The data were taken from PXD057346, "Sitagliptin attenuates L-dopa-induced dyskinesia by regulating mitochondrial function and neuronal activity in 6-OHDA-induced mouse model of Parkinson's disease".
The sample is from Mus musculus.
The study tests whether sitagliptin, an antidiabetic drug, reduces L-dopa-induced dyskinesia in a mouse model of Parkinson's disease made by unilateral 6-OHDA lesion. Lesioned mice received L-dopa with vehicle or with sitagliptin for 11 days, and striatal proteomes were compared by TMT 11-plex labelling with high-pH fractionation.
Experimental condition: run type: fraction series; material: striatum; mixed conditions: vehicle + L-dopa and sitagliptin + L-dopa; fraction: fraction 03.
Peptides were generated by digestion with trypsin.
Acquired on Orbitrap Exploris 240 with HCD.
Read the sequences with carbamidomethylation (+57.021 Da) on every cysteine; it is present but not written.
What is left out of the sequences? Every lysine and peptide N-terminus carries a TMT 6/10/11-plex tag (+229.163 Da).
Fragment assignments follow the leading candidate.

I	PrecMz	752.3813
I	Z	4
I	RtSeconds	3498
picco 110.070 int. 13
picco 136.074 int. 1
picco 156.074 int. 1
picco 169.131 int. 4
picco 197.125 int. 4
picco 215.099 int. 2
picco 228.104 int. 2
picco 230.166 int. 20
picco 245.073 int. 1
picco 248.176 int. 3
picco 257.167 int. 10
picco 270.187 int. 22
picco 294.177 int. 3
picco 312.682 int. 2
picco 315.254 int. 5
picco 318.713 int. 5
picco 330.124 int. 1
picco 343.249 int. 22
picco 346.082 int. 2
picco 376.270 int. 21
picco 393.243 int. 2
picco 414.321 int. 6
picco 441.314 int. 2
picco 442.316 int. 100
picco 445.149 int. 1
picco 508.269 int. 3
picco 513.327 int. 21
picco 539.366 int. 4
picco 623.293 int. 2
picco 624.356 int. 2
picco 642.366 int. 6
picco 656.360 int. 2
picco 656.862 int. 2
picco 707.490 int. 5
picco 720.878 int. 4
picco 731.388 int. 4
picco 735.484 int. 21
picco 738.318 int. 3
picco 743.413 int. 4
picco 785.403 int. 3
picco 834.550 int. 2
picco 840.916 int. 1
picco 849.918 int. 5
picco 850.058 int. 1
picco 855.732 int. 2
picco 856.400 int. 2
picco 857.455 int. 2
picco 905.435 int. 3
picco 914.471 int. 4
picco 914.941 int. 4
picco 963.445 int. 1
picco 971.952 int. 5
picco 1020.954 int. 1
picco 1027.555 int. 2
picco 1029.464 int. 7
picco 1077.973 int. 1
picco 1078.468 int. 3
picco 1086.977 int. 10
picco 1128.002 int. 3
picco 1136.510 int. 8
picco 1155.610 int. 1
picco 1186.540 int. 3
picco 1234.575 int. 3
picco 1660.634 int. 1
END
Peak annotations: 110.070 -> immonium H | 169.131 -> internal VP-28 | 197.125 -> internal VP | 215.099 -> internal VD | 230.166 -> whole tag | 245.073 -> internal DE | 257.167 -> y2(2+) | 294.177 -> internal VPP | 312.682 -> y3-18(2+) | 315.254 -> a1 | 330.124 -> internal VDD | 343.249 -> b1 | 346.082 -> internal DDD | 376.270 -> y1 | 393.243 -> internal VPPV | 414.321 -> a2 | 442.316 -> b2 | 445.149 -> internal VDDD | 508.269 -> internal PPVVD | 513.327 -> y2 | 539.366 -> b3 | 623.293 -> internal PPVVDD | 624.356 -> y3-18 | 642.366 -> y3 | 656.360 -> y9(2+) | 656.862 -> y9(2+) iso1 | 707.490 -> a5 | 720.878 -> y10(2+) | 735.484 -> b5 | 743.413 -> y4 | 785.403 -> y11(2+) | 834.550 -> b6 | 840.916 -> y12-18(2+) | 849.918 -> y12(2+) | 855.732 -> y20(3+) | 857.455 -> y5 | 905.435 -> y13-18(2+) | 914.471 -> y6 | 963.445 -> y14-17(2+) | 971.952 -> y14(2+) | 1020.954 -> y15-17(2+) | 1027.555 -> y7 | 1029.464 -> y15(2+) | 1077.973 -> y16-18(2+) | 1078.468 -> y16-17(2+) | 1086.977 -> y16(2+) | 1128.002 -> y17-17(2+) | 1136.510 -> y17(2+) | 1155.610 -> y8 | 1234.575 -> y19(2+)
Shortlist:
1. LVPPVVDDDEEEERQIGNTEHK (confidence 99%)
Mods: only the fixed ones | Chemical formula: C123[13C]8H210N32[15N]2O46 | Mass error: -12.8 ppm | Intensity explained: 87% | Cleavages seen: 19 of 21 | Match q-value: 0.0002 | Residues the ladder does not order: P4-V5, D9-E10